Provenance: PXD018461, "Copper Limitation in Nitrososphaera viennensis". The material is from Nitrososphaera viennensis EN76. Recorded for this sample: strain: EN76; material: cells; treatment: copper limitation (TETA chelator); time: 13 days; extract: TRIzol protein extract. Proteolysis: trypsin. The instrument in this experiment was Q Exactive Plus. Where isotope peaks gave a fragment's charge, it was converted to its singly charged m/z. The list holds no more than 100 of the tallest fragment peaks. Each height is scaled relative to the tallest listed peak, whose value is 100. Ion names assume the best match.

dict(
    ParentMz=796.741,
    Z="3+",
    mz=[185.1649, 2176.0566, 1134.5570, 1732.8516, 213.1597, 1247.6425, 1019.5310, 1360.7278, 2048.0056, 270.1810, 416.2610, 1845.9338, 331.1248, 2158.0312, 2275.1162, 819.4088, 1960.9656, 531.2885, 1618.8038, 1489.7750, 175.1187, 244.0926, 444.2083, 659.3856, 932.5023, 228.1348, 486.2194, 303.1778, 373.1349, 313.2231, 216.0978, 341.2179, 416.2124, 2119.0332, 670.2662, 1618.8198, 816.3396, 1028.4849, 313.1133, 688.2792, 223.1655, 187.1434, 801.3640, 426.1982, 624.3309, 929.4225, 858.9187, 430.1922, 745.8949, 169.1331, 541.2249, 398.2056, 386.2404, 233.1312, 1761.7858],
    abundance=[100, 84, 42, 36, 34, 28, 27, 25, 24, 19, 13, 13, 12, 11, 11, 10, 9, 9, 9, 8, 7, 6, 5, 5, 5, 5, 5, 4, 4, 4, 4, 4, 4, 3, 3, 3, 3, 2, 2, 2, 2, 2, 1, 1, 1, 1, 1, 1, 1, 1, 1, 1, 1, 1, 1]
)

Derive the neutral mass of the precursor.
2387.201 Da [(m/z − 1.00728) × 3].

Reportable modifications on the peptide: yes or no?
Yes. Modification(s): carbamidomethylation on C16.

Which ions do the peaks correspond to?
175.1187 [y(1)], 185.1649 [a(2)], 213.1597 [b(2)], 216.0978 [internal-GAS], 228.1348 [internal-IN], 244.0926 [internal-NE], 270.1810 [b(3)], 303.1778 [y(2)], 313.2231 [a(4)], 331.1248 [internal-GASD], 341.2179 [b(4)], 373.1349 [internal-NEE], 416.2610 [y(3)], 430.1922 [internal-SDIN], 486.2194 [internal-INEE], 531.2885 [y(4)], 659.3856 [y(5)], 819.4088 [y(6)], 932.5023 [y(7)], 1019.5310 [y(8)], 1028.4849 [b(10)], 1134.5570 [y(9)], 1247.6425 [y(10)], 1360.7278 [y(11)], 1489.7750 [y(12)], 1618.8038 [y(13)], 1732.8516 [y(14)], 1845.9338 [y(15)], 1960.9656 [y(16)], 2048.0056 [y(17)], 2119.0332 [y(18)], 2158.0312 [y(19)-18], 2176.0566 [y(19)], 2275.1162 [y(20)]

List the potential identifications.
IVGASDINEELIDSLC(cam)KDIQR, probability 0.99

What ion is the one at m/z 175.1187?
m/z: 175.1187 | Ion: y(1) | Description: the last residue (R), charge 1+

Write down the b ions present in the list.
b2, b3, b4 and b10.

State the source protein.
Signal recognition particle 54 kDa protein (srp54, A0A060HKW9), residues 16 to 36.

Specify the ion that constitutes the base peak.
It is a(2) at m/z 185.1649: the first 2 residues (IV), charge 1+, minus CO.